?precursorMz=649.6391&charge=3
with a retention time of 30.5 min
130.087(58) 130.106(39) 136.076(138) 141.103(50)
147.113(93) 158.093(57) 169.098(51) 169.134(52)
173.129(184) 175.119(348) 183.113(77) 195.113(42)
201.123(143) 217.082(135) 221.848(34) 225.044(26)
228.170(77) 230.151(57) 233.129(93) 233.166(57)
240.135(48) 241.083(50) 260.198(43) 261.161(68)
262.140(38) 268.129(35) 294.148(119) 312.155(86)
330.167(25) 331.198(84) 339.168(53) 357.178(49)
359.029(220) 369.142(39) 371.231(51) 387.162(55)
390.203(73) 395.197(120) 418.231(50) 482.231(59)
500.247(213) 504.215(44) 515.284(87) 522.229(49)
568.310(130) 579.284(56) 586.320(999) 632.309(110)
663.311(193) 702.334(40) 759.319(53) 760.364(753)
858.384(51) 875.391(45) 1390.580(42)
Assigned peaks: imm Y (136.08), y1-NH3 (158.09), a2 (173.13), y1 (175.12), b2-H2O (183.11), b2 (201.12), int. SE (217.08), int. VK (228.17), b3-H2O (312.16), b3 (330.17), y3 (387.16), y4 (500.25), y5 (663.31), y6 (760.36), y7 (875.39), y11 (1390.58)
Candidates:
- ISEVKEEQEDPYLN[Ammonia-loss]DR - 0.70
Precursor neutral mass: 1945.895 Da

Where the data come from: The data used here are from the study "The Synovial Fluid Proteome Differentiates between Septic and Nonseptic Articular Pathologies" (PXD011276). Source organism: Equus caballus. Recorded for this sample: material: synovial fluid; health: healthy; collection: post mortem, abattoir; extract: ProteoMiner low-abundance protein enrichment, on-bead tryptic digest. The peptides result from digestion with trypsin. Tandem mass spectra were obtained on Q Exactive.